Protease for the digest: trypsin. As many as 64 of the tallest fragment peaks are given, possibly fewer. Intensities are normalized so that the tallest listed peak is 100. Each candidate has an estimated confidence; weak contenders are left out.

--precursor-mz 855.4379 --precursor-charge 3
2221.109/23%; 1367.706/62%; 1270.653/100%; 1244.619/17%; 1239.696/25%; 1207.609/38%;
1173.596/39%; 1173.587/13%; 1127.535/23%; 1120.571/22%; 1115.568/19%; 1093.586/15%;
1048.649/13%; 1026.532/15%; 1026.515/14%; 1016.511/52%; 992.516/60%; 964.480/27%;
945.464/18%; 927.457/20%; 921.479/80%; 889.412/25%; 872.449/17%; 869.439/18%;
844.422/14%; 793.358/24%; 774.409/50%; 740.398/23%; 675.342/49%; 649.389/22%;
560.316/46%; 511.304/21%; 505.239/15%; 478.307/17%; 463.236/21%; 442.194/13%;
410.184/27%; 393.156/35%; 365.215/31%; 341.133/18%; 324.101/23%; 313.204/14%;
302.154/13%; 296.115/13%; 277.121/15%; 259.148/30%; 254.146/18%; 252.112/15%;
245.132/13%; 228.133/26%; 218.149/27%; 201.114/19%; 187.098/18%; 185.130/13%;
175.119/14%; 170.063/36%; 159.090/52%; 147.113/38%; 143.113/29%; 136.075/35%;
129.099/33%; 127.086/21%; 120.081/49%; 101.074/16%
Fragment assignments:
| m/z | ion |
|---|---|
| 175.119 | y1 +R |
| 560.316 | y5 |
| 675.342 | y6 +D |
| 774.409 | y7 +V |
| 921.479 | y8 +F |
| 992.516 | y9 +A |
| 1120.571 | y10 +Q |
| 1207.609 | y11 +S |
| 245.132 | b2 +ML |
| 302.154 | b3 +G |
| 844.422 | b8 |
| 945.464 | b9 +T |
| 1173.587 | b11 +VE |
| 1244.619 | b12 +A |
| 1016.511 | y19-NH3++ |
| 927.457 | b9-H2O |
| 1026.532 | b10-H2O |
| 120.081 | immonium F |
ID: MLGLTEAQTVEALSQAFVDGQSLR
Confidence in the match: 99%
Calculated monoisotopic mass: 2563.2952 Da; Precursor error: -1.3 ppm; Backbone bonds with an ion: 14 of 23; Precursor neutral mass: 2563.292 Da; Stretches of unproven order: M1-L2, L4-Q8, V10-E11, G20-L23